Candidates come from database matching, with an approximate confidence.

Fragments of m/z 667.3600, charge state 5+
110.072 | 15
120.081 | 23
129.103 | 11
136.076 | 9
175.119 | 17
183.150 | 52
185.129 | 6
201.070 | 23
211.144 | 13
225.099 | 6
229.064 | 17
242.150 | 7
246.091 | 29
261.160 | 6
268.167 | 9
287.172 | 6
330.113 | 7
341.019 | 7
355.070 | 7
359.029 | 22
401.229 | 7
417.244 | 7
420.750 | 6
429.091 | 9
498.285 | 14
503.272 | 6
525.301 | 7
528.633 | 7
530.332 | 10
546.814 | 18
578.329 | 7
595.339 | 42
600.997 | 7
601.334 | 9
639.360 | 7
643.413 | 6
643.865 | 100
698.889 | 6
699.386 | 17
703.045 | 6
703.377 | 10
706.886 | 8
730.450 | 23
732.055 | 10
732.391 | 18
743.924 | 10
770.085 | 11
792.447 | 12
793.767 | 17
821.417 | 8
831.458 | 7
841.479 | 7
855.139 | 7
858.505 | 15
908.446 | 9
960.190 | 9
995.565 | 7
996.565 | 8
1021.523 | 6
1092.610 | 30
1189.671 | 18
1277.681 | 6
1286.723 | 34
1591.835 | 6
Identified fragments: [(110.072, "immonium H"), (120.081, "immonium F"), (175.119, "y1"), (183.150, "PL-28 internal"), (185.129, "LA internal"), (211.144, "PL internal"), (225.099, "SH internal"), (229.064, "b2-17"), (242.150, "LQ internal"), (246.091, "b2"), (261.160, "FL internal"), (268.167, "PLG internal"), (417.244, "y3"), (420.750, "y7-18(2+)"), (498.285, "y8(2+)"), (525.301, "PLGSGL internal"), (530.332, "y4"), (546.814, "y9(2+)"), (595.339, "y10(2+)"), (643.413, "y5"), (643.865, "y11(2+)"), (698.889, "y12-18(2+)"), (699.386, "y12-17(2+)"), (703.045, "y18(3+)"), (703.377, "y18(3+) M+1"), (730.450, "y6"), (732.055, "y19(3+)"), (732.391, "y19(3+) M+1"), (841.479, "y7-17"), (858.505, "y7"), (995.565, "y8"), (996.565, "y8 M+1"), (1092.610, "y9"), (1189.671, "y10"), (1286.723, "y11")]
Proposed sequence: MNPLGSGLALAISHASHFLQPPPHQSIIIER via the M+1 peak [likely]; or MNPLGSGLALAISHASHFLQ[+0.9840]PPPHQSIIIER [unlikely]
The extra dalton could be deamidation or an isotope peak.
Protein: Dual E2 ubiquitin-conjugating enzyme/E3 ubiquitin-protein ligase BIRC6 (BIRC6, Q9NR09)
Residues: 1752-1782
Precursor neutral mass: 3331.764 Da (M+1 peak)

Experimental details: The sample was sourced from Homo sapiens. The proteins were cleaved with trypsin. The experiment used HCD for fragmentation.